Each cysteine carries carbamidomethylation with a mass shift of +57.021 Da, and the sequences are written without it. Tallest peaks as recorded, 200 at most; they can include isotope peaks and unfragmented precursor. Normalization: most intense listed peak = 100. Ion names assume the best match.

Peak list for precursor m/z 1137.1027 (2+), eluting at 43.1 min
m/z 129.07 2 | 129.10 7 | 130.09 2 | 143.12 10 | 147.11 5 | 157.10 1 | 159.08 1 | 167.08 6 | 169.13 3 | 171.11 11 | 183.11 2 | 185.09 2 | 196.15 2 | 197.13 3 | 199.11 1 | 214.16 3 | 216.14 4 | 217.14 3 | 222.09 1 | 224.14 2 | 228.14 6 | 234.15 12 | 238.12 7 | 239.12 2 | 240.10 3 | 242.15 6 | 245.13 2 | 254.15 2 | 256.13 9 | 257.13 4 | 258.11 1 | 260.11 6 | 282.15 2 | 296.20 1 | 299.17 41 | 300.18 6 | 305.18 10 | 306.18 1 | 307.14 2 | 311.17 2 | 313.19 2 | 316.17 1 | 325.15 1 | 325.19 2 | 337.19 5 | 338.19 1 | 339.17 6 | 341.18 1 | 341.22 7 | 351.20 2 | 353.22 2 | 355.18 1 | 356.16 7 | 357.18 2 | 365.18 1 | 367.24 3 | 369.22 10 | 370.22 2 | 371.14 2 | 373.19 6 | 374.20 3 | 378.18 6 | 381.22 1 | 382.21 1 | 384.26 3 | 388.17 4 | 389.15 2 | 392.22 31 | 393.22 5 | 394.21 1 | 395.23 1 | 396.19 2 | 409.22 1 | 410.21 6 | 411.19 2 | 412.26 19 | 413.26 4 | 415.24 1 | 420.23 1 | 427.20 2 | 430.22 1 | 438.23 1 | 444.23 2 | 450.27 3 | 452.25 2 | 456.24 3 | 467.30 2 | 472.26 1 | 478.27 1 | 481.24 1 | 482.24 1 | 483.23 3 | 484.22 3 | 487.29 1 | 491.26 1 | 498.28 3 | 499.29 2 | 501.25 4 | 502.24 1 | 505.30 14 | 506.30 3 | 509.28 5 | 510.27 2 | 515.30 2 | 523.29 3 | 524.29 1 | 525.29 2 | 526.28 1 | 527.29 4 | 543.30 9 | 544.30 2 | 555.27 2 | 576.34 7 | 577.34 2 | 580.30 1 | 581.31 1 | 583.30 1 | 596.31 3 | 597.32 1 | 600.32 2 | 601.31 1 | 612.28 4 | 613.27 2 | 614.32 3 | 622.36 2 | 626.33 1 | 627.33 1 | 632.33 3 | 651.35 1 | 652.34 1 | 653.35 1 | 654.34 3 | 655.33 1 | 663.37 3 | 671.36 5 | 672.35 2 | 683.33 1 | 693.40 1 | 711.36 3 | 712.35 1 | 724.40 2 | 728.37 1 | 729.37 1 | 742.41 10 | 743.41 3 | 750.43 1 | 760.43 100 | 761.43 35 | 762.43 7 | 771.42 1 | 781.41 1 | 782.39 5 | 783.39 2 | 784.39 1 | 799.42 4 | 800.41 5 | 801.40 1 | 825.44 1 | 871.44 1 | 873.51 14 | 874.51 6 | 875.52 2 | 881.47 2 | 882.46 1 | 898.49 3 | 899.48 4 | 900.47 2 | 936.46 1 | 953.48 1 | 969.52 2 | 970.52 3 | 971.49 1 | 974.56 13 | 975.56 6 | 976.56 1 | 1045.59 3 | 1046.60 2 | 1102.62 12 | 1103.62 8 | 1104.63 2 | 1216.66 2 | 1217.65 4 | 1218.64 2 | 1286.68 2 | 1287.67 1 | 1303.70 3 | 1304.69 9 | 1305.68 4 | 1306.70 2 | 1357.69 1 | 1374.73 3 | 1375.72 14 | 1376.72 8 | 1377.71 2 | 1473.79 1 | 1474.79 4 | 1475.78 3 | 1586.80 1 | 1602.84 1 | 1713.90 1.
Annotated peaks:
  147.11 y1 +K
  234.15 y2 +S
  305.18 y3 +A
  392.22 y4 +S
  505.30 y5 +L
  576.34 y6 +A
  663.37 y7 +S
  760.43 y8 +P
  873.51 y9 +L
  974.56 y10 +T
  1045.59 y11 +A
  1102.62 y12 +G
  1217.65 y13 +N[+0.9840]
  1304.69 y14 +S
  1375.72 y15 +A
  1474.79 y16 +V
  1602.84 y17 +Q
  171.11 b2 +AV
  299.17 b3 +Q
  412.26 b4 +L
  543.30 b5 +M
  671.36 b6 +Q
  799.42 b7 +Q
  898.49 b8 +V
  969.52 b9 +A
  129.10 y1-H2O
  130.09 y1-NH3
  216.14 y2-H2O
  374.20 y4-H2O
  487.29 y5-H2O
  742.41 y8-H2O
  600.32 y13-H2O²⁺
  1286.68 y14-H2O
  282.15 b3-NH3
  395.23 b4-NH3
  525.29 b5-H2O
  526.28 b5-NH3
  653.35 b6-H2O
  654.34 b6-NH3
  781.41 b7-H2O
  782.39 b7-NH3
  881.47 b8-NH3
  143.12 a2
  384.26 a4
  515.30 a5
  771.42 a7
  129.07 int GA
  157.10 int PS-CO
  159.08 int AS
  167.08 int PS-H2O
  185.09 int PS
  214.16 int QL-CO
  217.14 int LM-CO
  228.14 int VQ
  238.12 int PSA-H2O
  242.15 int QL
  245.13 int LM
  256.13 int PSA
  257.13 int QQ
  260.11 int MQ
  341.22 int VQL
  369.22 int LPSA
  373.19 int QLM
  388.17 int MQQ
  472.26 int VQLM
  501.25 int QLMQ
  527.29 int PSALSA
  300.18 b3 M+1
  306.18 y3 M+1
  370.22 int LPSA M+1
  393.22 y4 M+1
  413.26 b4 M+1
  506.30 y5 M+1
  544.30 b5 M+1
  577.34 y6 M+1
  655.33 b6-NH3 M+1
  743.41 y8-H2O M+1
  761.43 y8 M+1
  762.43 y8 M+2
  783.39 b7-NH3 M+1
  784.39 b7-NH3 M+2
  874.51 y9 M+1
  875.52 y9 M+2
  975.56 y10 M+1
  976.56 y10 M+2
  1046.60 y11 M+1
  1103.62 y12 M+1
  1104.63 y12 M+2
  1287.67 y14-H2O M+1
  1376.72 y15 M+1
  1377.71 y15 M+2
Putative peptide: AVQLMQQVASN[+0.9840]GATLPSALSASK
Confidence: 99%
Modified residues: deamidation on N11
Mass error: +7.7 ppm
Intensity explained: 74%
Bond coverage: 21 of 22
Precursor neutral mass: 2272.191 Da

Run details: The sample comes from Homo sapiens. Digest: trypsin. Fragmentation by HCD.